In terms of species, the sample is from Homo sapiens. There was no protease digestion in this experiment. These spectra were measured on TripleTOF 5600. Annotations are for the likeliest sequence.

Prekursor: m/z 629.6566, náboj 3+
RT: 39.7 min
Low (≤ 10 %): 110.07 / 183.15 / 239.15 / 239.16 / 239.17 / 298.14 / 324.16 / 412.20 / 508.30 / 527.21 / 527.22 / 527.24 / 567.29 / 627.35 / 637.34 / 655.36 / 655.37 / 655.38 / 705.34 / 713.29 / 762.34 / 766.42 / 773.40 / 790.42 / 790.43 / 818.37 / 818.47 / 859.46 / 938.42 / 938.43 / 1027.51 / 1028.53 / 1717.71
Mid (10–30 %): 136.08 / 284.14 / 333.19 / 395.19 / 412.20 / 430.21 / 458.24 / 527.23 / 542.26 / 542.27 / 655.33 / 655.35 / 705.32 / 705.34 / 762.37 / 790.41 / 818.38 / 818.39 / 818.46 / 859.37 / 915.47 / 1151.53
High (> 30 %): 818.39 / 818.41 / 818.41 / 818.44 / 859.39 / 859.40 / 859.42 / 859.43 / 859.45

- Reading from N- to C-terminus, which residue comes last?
  K, lysine.

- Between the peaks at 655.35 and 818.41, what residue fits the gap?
  The gap comes to 163.06. The residue that fits is tyrosine (Y), residue mass 163.06.

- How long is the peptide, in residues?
  It has 15 residues.

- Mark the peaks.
  333.19 → y2
762.37 → y5
859.40 → y6
430.21 → y6(2+)
790.41 → y12(2+)
508.30 → b5
655.35 → b6
818.41 → b7
915.47 → b8
1028.53 → b9
637.34 → b6-18
183.15 → a2
627.35 → a6
790.42 → a7
298.14 → internal PEA
324.16 → internal PPE
395.19 → internal PPEA
412.20 → internal PWQ
527.23 → internal PWQD
542.26 → internal PPEAF
705.32 → internal PPEAFY

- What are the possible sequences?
  LPPEAFYPIPWQDWK
Est. probability: 0.99

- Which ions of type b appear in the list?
  b5, b6, b7, b8 and b9.